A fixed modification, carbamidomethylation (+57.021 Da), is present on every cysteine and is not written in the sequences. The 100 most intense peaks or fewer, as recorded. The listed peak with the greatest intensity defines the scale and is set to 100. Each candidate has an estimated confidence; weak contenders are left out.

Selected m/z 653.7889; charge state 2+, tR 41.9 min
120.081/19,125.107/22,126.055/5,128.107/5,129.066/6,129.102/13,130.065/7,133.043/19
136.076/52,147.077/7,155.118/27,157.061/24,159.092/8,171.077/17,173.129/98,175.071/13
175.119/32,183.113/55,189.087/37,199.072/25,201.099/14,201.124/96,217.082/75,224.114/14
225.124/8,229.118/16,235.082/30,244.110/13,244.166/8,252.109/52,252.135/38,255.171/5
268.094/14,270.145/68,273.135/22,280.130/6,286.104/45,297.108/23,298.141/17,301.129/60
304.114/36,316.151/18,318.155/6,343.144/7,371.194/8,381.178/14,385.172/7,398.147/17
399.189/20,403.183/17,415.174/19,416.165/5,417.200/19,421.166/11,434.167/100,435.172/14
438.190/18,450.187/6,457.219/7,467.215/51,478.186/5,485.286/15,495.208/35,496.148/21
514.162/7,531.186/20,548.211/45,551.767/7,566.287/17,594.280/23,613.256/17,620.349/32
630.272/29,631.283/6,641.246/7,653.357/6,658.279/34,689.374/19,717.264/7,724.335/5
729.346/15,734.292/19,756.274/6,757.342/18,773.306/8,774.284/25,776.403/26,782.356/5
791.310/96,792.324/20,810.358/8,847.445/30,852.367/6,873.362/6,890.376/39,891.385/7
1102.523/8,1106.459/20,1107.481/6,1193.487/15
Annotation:
  136.076 Y immonium
  159.092 W immonium
  173.129 a2
  183.113 b2-H2O
  201.124 b2
  270.145 b3-H2O
  286.104 SSE-H2O internal
  297.108 y2
  298.141 SEV-H2O internal
  304.114 SSE internal
  316.151 SEV internal
  399.189 b4-H2O
  403.183 SSEV internal
  415.174 NHY internal
  417.200 b4
  434.167 y3
  435.172 y3 iso1
  438.190 WNH internal
  457.219 VGWN internal
  495.208 GWNH internal
  531.186 y4-NH3
  548.211 y4
  717.264 y5-NH3
  734.292 y5
  773.306 y6-H2O
  774.284 y6-NH3
  791.310 y6
  873.362 y7-NH3
  890.376 y7
  891.385 y7 iso1
  1106.459 y9
  1193.487 y10
Interpretation: LSSEVGWNHYD (99%)
Modified residues: none; Calculated monoisotopic mass: 1305.5626 Da; Cleavages seen: 8 of 10; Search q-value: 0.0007; Observed mass: 1305.563 Da; Peptide ends: one end was not made by the enzyme; Order not shown by the fragments: S3-E4, Y10-D11

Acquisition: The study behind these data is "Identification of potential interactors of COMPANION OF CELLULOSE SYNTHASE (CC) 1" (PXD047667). The analysed material came from Arabidopsis thaliana. Proteins were proteolysed with trypsin. Instrument = Q Exactive HF; fragmentation = HCD.